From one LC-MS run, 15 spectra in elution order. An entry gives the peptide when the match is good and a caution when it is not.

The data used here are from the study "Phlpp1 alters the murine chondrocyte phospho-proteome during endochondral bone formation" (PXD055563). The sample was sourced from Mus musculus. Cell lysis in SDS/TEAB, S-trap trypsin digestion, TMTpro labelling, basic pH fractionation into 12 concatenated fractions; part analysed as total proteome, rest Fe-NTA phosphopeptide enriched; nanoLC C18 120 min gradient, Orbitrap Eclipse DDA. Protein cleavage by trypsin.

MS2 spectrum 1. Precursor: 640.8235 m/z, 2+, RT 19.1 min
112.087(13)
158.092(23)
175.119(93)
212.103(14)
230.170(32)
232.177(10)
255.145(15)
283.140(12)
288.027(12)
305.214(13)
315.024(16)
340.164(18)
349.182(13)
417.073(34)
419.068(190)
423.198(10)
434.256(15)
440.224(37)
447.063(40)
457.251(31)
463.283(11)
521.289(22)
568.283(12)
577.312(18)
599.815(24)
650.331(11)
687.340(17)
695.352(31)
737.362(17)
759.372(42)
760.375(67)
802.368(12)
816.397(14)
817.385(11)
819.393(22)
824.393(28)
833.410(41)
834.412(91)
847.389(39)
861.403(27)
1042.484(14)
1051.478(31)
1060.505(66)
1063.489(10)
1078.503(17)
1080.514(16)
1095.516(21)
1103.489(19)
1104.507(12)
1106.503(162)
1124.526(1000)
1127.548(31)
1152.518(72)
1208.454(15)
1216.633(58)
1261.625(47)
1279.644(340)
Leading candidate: (+304.21)-ESESSPGQR
Estimated probability: 90%
PTMs: a TMTpro tag on the N-terminus; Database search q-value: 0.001
Identified fragments: 175.12 = y1, 457.25 = y4, 847.39 = y8, 434.26 = b1, 521.29 = b2, 650.33 = b3, 737.36 = b4, 824.39 = b5, 158.09 = y1-NH3, 440.22 = y4-NH3, 112.09 = imm. R-NH3, 305.21 = whole tag

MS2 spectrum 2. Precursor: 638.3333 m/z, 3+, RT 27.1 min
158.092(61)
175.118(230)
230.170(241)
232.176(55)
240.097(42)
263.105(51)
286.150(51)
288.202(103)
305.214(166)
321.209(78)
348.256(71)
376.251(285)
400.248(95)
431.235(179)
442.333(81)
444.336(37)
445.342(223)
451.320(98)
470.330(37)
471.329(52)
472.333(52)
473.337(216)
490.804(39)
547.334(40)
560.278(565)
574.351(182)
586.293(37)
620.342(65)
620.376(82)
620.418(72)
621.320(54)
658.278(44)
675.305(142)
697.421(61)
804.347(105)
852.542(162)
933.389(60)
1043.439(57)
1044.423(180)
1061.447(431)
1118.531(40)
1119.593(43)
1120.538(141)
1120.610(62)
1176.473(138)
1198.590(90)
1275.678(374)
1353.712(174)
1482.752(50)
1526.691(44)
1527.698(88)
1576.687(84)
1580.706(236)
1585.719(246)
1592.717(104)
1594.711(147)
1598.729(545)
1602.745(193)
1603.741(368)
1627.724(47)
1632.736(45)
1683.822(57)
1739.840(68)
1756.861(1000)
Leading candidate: (+304.21)-K(+304.21)DQEEDEQQR
Estimated probability: 99%
PTMs: a TMTpro tag on the N-terminus and a TMTpro tag on K1; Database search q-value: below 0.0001
Identified fragments: 175.12 = y1, 431.24 = y3, 560.28 = y4, 675.31 = y5, 804.35 = y6, 933.39 = y7, 1061.45 = y8, 1176.47 = y9, 852.54 = b2, 490.80 = b3++, 1353.71 = b6, 1482.75 = b7, 158.09 = y1-NH3, 286.15 = y2-NH3, 658.28 = y5-NH3, 1043.44 = y8-H2O, 1044.42 = y8-NH3, 305.21 = whole tag

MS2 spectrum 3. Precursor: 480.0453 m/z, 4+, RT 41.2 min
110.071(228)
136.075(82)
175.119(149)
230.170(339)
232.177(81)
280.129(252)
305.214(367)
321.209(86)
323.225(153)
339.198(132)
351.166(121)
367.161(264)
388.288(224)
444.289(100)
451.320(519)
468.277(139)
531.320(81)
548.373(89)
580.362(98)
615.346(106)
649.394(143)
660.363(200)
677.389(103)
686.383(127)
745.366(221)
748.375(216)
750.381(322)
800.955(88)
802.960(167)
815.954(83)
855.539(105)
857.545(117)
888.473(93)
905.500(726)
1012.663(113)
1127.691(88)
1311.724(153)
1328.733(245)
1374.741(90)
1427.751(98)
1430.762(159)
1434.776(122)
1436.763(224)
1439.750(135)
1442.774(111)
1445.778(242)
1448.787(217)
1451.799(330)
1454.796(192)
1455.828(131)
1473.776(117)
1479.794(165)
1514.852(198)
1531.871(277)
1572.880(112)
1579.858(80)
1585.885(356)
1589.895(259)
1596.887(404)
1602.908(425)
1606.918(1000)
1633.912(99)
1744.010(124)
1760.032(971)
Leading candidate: (+304.21)-RSEIDK(+304.21)EK(+304.21)
Estimated probability: 99%
PTMs: a TMTpro tag on the N-terminus, a TMTpro tag on K6 and a TMTpro tag on K8; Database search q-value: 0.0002
Identified fragments: 451.32 = y1, 580.36 = y2, 1012.66 = y3, 1127.69 = y4, 677.39 = b3, 339.20 = b3++, 905.50 = b5, 531.32 = b2-NH3, 660.36 = b3-NH3, 888.47 = b5-NH3, 649.39 = a3, 305.21 = whole tag

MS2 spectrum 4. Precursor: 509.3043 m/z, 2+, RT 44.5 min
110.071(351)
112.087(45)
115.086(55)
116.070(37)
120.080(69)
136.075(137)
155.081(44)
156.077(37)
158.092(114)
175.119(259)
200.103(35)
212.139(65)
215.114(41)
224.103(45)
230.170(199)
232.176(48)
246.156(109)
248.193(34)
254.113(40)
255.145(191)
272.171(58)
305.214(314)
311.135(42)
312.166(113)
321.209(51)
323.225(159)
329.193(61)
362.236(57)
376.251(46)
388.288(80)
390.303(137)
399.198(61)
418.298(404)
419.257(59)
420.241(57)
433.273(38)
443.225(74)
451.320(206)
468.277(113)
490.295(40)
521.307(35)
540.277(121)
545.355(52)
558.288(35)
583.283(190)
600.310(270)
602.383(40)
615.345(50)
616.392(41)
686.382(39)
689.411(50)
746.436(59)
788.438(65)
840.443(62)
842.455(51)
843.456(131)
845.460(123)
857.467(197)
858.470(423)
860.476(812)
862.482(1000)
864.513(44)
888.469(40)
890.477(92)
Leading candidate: (+304.21)-LPSSGPR
Estimated probability: 98%
PTMs: a TMTpro tag on the N-terminus; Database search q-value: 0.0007
Identified fragments: 175.12 = y1, 272.17 = y2, 329.19 = y3, 600.31 = y6, 418.30 = b1, 602.38 = b3, 689.41 = b4, 746.44 = b5, 158.09 = y1-NH3, 255.15 = y2-NH3, 312.17 = y3-NH3, 399.20 = y4-NH3, 200.10 = y4-NH3++, 583.28 = y6-NH3, 390.30 = a1, 112.09 = imm. R-NH3, 305.21 = whole tag

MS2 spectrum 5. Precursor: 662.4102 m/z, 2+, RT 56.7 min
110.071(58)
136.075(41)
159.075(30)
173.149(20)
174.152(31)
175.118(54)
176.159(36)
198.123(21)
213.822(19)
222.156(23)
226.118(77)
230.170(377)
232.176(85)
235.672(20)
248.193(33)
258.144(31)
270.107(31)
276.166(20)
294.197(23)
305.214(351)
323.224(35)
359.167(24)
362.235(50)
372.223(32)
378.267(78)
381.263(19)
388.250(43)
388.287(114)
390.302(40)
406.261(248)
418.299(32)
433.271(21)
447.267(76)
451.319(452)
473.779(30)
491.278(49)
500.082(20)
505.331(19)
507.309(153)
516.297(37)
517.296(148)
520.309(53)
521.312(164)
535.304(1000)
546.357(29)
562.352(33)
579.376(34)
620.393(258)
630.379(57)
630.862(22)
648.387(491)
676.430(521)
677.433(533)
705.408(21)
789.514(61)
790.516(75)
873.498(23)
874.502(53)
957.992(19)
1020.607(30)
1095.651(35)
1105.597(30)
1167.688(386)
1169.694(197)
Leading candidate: (+304.21)-TEIPAGK(+304.21)
Estimated probability: 35%
Lower-ranked matches: (+304.21)-TEIAPGK(+304.21), probability 25%
The peaks leave doubt about the order of one residue pair.
Identified fragments (top candidate): 451.32 = y1, 579.38 = y3, 676.43 = y4, 789.51 = y5, 406.26 = b1, 535.30 = b2, 648.39 = b3, 873.50 = b6, 562.35 = y3-NH3, 517.30 = b2-H2O, 630.38 = b3-H2O, 378.27 = a1, 507.31 = a2, 620.39 = a3, 226.12 = int PAG, 305.21 = whole tag

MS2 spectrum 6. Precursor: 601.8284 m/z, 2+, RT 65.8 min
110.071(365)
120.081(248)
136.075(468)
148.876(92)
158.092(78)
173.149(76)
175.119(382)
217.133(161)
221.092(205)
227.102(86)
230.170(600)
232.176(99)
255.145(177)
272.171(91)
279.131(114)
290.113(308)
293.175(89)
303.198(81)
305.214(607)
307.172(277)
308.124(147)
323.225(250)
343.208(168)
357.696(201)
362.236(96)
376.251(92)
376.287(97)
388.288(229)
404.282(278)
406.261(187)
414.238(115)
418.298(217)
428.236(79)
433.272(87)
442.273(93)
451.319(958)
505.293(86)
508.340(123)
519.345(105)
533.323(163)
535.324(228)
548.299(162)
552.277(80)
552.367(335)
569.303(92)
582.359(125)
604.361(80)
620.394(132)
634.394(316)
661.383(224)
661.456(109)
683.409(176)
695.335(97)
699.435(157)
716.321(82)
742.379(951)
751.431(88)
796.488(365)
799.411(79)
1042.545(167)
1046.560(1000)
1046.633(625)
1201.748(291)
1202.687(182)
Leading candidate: (+304.21)-AEVFNYR
Estimated probability: 90%
PTMs: a TMTpro tag on the N-terminus; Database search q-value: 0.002
Identified fragments: 175.12 = y1, 376.25 = b1, 505.29 = b2, 604.36 = b3, 751.43 = b4, 158.09 = y1-NH3, 120.08 = imm. F, 136.08 = imm. Y, 305.21 = whole tag

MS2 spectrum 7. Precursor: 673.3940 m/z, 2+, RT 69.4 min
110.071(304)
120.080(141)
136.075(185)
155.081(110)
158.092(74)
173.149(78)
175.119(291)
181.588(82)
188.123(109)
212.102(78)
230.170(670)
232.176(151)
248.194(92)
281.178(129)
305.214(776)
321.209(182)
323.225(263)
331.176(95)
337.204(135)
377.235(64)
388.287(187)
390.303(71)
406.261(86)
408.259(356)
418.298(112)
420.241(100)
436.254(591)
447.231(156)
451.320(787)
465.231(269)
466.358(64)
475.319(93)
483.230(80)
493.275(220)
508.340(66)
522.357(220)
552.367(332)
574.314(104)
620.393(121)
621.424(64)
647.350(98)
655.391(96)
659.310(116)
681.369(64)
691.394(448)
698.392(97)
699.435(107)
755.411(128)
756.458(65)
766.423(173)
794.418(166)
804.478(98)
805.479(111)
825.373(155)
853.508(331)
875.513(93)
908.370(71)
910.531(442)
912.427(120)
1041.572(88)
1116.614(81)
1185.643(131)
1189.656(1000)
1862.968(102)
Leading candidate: (+304.21)-MGPGFTK(+304.21)
Estimated probability: 99%
PTMs: a TMTpro tag on the N-terminus and a TMTpro tag on K7; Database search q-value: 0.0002
Identified fragments: 451.32 = y1, 552.37 = y2, 699.44 = y3, 756.46 = y4, 853.51 = y5, 910.53 = y6, 436.25 = b1, 493.28 = b2, 647.35 = b4, 794.42 = b5, 408.26 = a1, 766.42 = a5, 212.10 = int GPG, 120.08 = imm. F, 305.21 = whole tag
Probably mixed in: (+304.21)-SEIGIAM(+15.99)GSGTAVAK(+304.21), 3+, precursor 672.71. Ions: 522.36 = y2, 621.42 = y3, 691.39 = b4, 804.48 = b5, 875.51 = b6

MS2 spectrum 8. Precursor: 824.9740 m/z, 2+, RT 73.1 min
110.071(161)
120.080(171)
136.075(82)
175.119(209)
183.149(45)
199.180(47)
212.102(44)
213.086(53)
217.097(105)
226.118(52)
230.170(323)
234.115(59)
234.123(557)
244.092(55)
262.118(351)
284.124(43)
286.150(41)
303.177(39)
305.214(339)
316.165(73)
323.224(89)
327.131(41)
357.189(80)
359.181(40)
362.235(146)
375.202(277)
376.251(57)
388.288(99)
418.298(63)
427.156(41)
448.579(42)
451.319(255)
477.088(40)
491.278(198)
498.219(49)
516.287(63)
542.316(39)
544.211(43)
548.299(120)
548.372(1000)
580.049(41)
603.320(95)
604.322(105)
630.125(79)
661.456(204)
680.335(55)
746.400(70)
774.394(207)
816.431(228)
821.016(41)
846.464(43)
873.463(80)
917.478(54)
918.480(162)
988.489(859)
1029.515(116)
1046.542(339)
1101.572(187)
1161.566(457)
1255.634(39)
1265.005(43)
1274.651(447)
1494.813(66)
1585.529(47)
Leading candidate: (+304.21)-GEGPEVDIPK(+304.21)
Estimated probability: 99%
PTMs: a TMTpro tag on the N-terminus and a TMTpro tag on K10; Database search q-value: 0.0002
Identified fragments: 451.32 = y1, 548.37 = y2, 661.46 = y3, 362.24 = b1, 491.28 = b2, 548.30 = b3, 774.39 = b5, 873.46 = b6, 988.49 = b7, 1101.57 = b8, 542.32 = y7-H2O++, 746.40 = a5, 284.12 = int EGP, 305.21 = whole tag

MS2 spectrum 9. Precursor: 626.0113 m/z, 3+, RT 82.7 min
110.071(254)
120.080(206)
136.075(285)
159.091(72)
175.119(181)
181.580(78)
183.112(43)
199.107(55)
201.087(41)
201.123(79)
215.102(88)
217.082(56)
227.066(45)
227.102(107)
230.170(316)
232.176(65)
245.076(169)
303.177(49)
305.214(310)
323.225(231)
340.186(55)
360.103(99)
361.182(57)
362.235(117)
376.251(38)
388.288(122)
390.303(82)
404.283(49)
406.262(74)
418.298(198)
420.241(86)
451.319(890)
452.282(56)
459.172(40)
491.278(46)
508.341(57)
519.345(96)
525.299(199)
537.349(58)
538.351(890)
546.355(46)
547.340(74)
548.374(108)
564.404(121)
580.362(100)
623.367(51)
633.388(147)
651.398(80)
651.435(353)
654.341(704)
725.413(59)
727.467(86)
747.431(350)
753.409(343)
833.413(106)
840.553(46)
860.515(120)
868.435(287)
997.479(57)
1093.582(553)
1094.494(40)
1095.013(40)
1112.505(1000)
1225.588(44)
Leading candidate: (+304.21)-GYEVDEDIISK(+304.21)
Estimated probability: 99%
PTMs: a TMTpro tag on the N-terminus and a TMTpro tag on K11; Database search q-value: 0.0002
Identified fragments: 451.32 = y1, 538.35 = y2, 651.44 = y3, 362.24 = b1, 525.30 = b2, 654.34 = b3, 753.41 = b4, 868.44 = b5, 997.48 = b6, 1112.51 = b7, 1225.59 = b8, 1094.49 = b7-H2O, 725.41 = a4, 183.11 = int IS-H2O, 201.12 = int IS, 215.10 = int VD, 217.08 = int DE-CO, 227.07 = int DE-H2O, 245.08 = int DE, 360.10 = int DED, 459.17 = int VDED, 136.08 = imm. Y, 305.21 = whole tag

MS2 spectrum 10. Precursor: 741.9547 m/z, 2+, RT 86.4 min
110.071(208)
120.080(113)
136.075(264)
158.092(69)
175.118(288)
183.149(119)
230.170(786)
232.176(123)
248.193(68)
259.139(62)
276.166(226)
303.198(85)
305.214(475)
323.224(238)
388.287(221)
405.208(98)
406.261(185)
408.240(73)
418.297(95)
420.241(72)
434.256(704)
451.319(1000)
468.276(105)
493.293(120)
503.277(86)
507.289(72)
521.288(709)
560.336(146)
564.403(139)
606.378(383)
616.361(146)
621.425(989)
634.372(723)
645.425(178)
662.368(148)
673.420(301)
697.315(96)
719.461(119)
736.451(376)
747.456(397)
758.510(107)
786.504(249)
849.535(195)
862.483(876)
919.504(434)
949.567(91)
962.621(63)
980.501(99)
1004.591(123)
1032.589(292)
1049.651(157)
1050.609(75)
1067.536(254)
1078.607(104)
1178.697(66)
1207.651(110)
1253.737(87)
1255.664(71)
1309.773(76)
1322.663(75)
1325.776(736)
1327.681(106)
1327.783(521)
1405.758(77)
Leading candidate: (+304.21)-ESLIDGIK(+304.21)
Estimated probability: 70%
Lower-ranked matches: (+304.21)-ESILDGLK(+304.21), probability 30%
Mass alone cannot separate the I and L versions.
Identified fragments (top candidate): 451.32 = y1, 564.40 = y2, 621.43 = y3, 736.45 = y4, 849.54 = y5, 962.62 = y6, 1049.65 = y7, 434.26 = b1, 521.29 = b2, 634.37 = b3, 747.46 = b4, 862.48 = b5, 919.50 = b6, 1032.59 = b7, 503.28 = b2-H2O, 616.36 = b3-H2O, 406.26 = a1, 493.29 = a2, 606.38 = a3, 719.46 = a4, 1004.59 = a7, 305.21 = whole tag

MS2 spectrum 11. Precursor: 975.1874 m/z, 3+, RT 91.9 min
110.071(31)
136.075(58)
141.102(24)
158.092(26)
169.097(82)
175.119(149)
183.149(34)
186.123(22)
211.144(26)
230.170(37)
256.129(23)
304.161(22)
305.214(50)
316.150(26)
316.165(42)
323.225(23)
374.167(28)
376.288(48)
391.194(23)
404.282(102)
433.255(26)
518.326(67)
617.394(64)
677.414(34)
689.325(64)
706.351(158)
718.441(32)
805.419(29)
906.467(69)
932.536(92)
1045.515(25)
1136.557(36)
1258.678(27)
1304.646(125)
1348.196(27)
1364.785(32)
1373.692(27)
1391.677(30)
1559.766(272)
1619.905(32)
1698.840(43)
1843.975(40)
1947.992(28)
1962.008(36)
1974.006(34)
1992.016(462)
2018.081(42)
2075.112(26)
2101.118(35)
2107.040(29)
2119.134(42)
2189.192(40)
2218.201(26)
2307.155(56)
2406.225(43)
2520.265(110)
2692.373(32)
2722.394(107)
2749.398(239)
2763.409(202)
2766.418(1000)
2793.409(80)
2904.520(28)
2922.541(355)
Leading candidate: (+304.21)-VNVTVDYIRPASPATETVPAFSER
Estimated probability: 99%
PTMs: a TMTpro tag on the N-terminus; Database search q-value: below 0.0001
Identified fragments: 175.12 = y1, 304.16 = y2, 391.19 = y3, 706.35 = y6, 805.42 = y7, 906.47 = y8, 1136.56 = y10, 1304.65 = y12, 1391.68 = y13, 1559.77 = y15, 1992.02 = y18, 2107.04 = y19, 2307.16 = y21, 2406.23 = y22, 2520.27 = y23, 404.28 = b1, 518.33 = b2, 617.39 = b3, 718.44 = b4, 932.54 = b6, 1364.79 = b9, 1619.91 = b12, 2018.08 = b16, 2119.13 = b17, 2218.20 = b18, 158.09 = y1-NH3, 374.17 = y3-NH3, 689.33 = y6-NH3, 1698.84 = y16-NH3, 1974.01 = y18-H2O, 1045.52 = y19-NH3++, 2101.12 = b17-H2O, 1258.68 = b21-NH3++, 376.29 = a1, 141.10 = int PA-CO, 169.10 = int PA, 256.13 = int PAS, 316.15 = int TVD, 316.17 = int PAF, 433.26 = int YIR, 136.08 = imm. Y, 305.21 = whole tag

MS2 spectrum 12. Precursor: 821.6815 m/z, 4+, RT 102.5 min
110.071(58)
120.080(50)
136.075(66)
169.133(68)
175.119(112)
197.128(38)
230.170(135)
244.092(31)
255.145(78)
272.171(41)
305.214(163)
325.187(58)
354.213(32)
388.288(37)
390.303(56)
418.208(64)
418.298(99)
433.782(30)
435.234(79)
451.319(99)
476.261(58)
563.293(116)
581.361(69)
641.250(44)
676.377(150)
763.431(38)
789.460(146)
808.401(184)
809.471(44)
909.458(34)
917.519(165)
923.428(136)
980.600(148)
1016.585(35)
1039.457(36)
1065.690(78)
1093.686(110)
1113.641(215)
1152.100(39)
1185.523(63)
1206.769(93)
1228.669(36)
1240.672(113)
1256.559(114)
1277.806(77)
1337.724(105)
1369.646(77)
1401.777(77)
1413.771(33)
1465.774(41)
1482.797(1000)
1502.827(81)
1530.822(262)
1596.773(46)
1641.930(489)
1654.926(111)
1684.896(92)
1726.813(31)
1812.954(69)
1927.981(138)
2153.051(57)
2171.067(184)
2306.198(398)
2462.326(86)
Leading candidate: (+304.21)-LYVELHRGEEPGQDQDPVQLLSGFPR
Estimated probability: 99%
PTMs: a TMTpro tag on the N-terminus; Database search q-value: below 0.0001
Identified fragments: 175.12 = y1, 272.17 = y2, 476.26 = y4, 563.29 = y5, 676.38 = y6, 789.46 = y7, 917.52 = y8, 1016.59 = y9, 1113.64 = y10, 1228.67 = y11, 418.30 = b1, 581.36 = b2, 809.47 = b4, 1401.78 = b9, 1530.82 = b10, 1684.90 = b12, 1812.95 = b13, 1927.98 = b14, 2171.07 = b16, 255.15 = y2-NH3, 2153.05 = b16-H2O, 390.30 = a1, 1502.83 = a10, 325.19 = int PVQ, 641.25 = int PGQDQD, 110.07 = imm. H, 120.08 = imm. F, 136.08 = imm. Y, 305.21 = whole tag
Probably mixed in: (+304.21)-K(+304.21)ENIIAFDDMIEPYR, 3+, precursor 821.45. Ions: 435.23 = y3, 808.40 = y6, 923.43 = y7, 980.60 = b3, 1093.69 = b4, 1185.52 = y9, 1206.77 = b5, 1256.56 = y10, 1277.81 = b6, 1369.65 = y11, 1596.77 = y13, 1654.93 = b9

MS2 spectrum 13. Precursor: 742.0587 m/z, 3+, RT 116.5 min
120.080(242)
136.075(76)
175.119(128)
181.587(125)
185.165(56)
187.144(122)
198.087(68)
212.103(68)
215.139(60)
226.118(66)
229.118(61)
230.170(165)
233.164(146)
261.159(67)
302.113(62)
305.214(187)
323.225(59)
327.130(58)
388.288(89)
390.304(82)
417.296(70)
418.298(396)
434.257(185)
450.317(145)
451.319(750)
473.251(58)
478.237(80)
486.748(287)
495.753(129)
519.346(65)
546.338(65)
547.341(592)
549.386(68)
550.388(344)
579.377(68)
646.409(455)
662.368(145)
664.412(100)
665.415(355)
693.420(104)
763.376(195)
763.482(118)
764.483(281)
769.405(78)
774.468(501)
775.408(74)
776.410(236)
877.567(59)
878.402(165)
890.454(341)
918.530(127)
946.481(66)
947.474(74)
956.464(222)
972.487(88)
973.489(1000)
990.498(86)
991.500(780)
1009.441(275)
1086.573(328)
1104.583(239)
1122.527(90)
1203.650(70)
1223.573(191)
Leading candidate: (+304.21)-ELVQVQTLMDNMTLER
Estimated probability: 99%
PTMs: a TMTpro tag on the N-terminus; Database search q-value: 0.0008
Identified fragments: 175.12 = y1, 763.38 = y6, 878.40 = y7, 1009.44 = y8, 1122.53 = y9, 1223.57 = y10, 434.26 = b1, 547.34 = b2, 646.41 = b3, 774.47 = b4, 519.35 = a2, 305.21 = whole tag

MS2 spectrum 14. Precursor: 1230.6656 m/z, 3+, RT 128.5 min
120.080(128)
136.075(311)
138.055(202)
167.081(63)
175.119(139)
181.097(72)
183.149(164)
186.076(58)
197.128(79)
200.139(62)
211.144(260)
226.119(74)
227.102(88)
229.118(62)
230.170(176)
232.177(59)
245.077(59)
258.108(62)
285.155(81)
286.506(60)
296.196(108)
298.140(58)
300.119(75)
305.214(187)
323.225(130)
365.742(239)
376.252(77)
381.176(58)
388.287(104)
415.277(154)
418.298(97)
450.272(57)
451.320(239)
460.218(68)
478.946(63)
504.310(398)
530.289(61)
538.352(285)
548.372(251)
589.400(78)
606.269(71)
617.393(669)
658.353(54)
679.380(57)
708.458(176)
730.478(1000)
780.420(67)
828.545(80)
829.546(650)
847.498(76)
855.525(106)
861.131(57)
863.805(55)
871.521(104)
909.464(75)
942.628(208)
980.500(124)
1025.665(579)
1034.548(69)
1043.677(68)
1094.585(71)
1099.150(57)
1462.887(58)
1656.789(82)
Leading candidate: (+304.21)-AQILVLTYPLIGNYGIPSDEEDEFGLSK(+304.21)
Estimated probability: 90%
PTMs: a TMTpro tag on the N-terminus and a TMTpro tag on K28; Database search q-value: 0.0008
Identified fragments: 451.32 = y1, 538.35 = y2, 708.46 = y4, 855.53 = y5, 1656.79 = y12, 376.25 = b1, 504.31 = b2, 617.39 = b3, 730.48 = b4, 829.55 = b5, 942.63 = b6, 1043.68 = b7, 1025.67 = b7-H2O, 589.40 = a3, 183.15 = int PL-CO, 211.14 = int PL, 245.08 = int DE, 285.16 = int IGN, 300.12 = int PSD, 658.35 = int PLIGNY, 120.08 = imm. F, 136.08 = imm. Y, 305.21 = whole tag

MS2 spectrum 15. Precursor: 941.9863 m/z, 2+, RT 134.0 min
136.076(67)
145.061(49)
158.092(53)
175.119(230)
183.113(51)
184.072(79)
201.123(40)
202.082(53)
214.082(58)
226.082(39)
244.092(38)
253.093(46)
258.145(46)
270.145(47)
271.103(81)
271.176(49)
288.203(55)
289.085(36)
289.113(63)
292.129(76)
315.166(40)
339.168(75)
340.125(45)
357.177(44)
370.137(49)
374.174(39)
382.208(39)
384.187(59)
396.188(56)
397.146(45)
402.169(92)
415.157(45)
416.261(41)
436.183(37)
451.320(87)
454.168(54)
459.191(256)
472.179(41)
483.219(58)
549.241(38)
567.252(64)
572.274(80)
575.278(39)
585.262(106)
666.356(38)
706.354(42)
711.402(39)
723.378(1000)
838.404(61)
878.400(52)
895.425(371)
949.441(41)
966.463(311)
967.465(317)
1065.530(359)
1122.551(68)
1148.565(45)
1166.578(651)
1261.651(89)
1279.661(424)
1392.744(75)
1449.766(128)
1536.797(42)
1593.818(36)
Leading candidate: (+42.01)-MDLGLLMLQDMEK(+304.21)
Estimated probability: 90%
PTMs: acetylation on the N-terminus and a TMTpro tag on K13; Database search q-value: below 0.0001
Identified fragments: 451.32 = y1, 711.40 = y3, 289.09 = b2, 402.17 = b3, 459.19 = b4, 572.27 = b5, 374.17 = a3